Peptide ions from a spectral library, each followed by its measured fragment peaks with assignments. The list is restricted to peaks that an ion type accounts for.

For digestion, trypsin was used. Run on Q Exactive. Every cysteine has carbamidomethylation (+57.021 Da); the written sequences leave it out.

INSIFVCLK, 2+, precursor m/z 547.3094
120.082 (896) [immonium F]
129.103 (783) [y1-H2O+]
130.087 (242) [y1-NH3+]
133.044 (281) [immonium C(cam)]
147.113 (463) [y1+]
173.129 (255) [int SI-CO]
183.113 (411) [int SI-H2O]
200.140 (168) [a2+]
201.123 (186) [int SI]
202.083 (129) [int NS]
211.109 (249) [b2-NH3+]
219.150 (132) [int FV-CO]
228.135 (425) [b2+]
246.127 (310) [int CL-CO]
247.145 (85) [int FV]
260.106 (154) [int VC]
260.197 (201) [y2+]
274.123 (57) [int CL]
297.155 (333) [b3-H2O+]
315.168 (341) [b3+]
348.192 (146) [int SIF]
407.177 (415) [int FVC]
420.229 (1000) [y3+]
519.296 (302) [y4+]
666.368 (536) [y5+]
779.447 (71) [y6+]
866.473 (102) [y7+]
963.495 (240) [y8-NH3+]
980.520 (70) [y8+]
How sure: confident, 99%